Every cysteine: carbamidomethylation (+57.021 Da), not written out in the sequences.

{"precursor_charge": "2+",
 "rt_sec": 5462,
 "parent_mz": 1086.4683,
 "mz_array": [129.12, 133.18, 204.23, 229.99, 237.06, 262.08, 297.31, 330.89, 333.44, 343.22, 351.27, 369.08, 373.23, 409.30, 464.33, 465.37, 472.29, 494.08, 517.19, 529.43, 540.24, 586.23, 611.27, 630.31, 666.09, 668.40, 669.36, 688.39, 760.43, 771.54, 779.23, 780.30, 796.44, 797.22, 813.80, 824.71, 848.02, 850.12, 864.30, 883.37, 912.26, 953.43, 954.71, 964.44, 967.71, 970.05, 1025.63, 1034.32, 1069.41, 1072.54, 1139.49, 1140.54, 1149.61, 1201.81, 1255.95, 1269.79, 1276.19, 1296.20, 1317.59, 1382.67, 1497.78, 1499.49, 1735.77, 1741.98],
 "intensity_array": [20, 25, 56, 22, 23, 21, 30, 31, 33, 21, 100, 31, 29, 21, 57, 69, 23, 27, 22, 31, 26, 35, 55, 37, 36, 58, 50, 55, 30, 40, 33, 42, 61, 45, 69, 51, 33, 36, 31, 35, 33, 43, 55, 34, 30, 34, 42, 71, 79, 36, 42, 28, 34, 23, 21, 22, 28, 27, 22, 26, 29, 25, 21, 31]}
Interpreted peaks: 204.23 is y2 | 351.27 is y3 | 464.33 is y4 | 611.27 is y5 | 668.40 is y6 | 796.44 is y7 | 1139.49 is y10 | 1382.67 is y12 | 1497.78 is y13 | 813.80 is y14^2 | 129.12 is y1-18 | 1140.54 is y10+i
Best hit: SAGTDNEDENDEVQGFLFGK (confident)
Modifications: none
Calculated monoisotopic mass: 2170.9291 Da
Backbone bonds with an ion: 10 of 19
Protein: UDP-glucose ceramide glucosyltransferase-like 1 (uggt2, E7F6G9)
Organism: Danio rerio
Measured neutral mass: 2170.922 Da
Order not shown by the fragments: S1-N6, E9-N10, D11-V13, G19-K20

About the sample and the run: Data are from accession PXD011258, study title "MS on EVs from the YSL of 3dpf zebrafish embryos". Sample source (organism): Danio rerio. Embryos dissociated with collagenase I; exosomes isolated from supernatant by ultracentrifugation; GFP-trap enrichment; nanoLC C18 100 min gradient on Orbitrap Fusion, HCD with ion trap MS2. The sample: material: extracellular vesicles. The digest was prepared with trypsin. Instrument: LTQ Orbitrap, HCD. Fragments were measured at unit resolution, so match them within 0.5 m/z.